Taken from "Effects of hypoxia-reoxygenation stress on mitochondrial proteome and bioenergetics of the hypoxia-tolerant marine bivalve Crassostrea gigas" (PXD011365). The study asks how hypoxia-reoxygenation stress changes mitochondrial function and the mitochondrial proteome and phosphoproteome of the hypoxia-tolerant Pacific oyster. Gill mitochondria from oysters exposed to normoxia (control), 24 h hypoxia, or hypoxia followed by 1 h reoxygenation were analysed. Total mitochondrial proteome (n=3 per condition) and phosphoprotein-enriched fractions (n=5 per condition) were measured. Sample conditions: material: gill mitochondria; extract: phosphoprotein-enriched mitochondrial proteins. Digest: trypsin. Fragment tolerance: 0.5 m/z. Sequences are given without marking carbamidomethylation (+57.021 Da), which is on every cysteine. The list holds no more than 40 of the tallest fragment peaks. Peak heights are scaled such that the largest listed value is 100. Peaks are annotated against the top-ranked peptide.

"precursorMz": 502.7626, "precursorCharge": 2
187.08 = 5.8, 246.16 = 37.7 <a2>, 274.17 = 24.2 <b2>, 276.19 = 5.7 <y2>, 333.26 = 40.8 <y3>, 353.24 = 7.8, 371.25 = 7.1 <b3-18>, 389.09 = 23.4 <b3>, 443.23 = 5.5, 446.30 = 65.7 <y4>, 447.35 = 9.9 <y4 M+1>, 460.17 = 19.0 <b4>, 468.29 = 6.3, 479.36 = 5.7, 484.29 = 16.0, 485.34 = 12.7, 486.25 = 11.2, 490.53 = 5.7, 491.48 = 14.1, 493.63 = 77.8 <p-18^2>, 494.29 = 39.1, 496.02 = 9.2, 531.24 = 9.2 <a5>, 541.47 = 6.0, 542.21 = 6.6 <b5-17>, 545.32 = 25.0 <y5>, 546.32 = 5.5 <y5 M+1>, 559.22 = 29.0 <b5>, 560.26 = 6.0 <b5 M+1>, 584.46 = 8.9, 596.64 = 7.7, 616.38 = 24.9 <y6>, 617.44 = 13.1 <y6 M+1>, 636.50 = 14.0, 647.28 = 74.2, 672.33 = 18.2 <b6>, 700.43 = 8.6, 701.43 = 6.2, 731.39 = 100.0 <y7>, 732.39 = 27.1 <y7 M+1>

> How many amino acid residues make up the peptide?
It has 9 residues.

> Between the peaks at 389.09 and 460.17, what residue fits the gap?
Subtraction gives 71.08, which matches the residue mass of alanine (A) (71.04).

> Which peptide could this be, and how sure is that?
CLDAVIGTR (99%)

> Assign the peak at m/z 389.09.
The m/z 389.09 peak is b3, meaning the first 3 residues (CLD), charge 1+.

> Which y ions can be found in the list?
y2, y3, y4, y5, y6 and y7.

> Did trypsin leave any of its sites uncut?
The peptide contains none.

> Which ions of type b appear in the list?
b2, b3, b4, b5 and b6.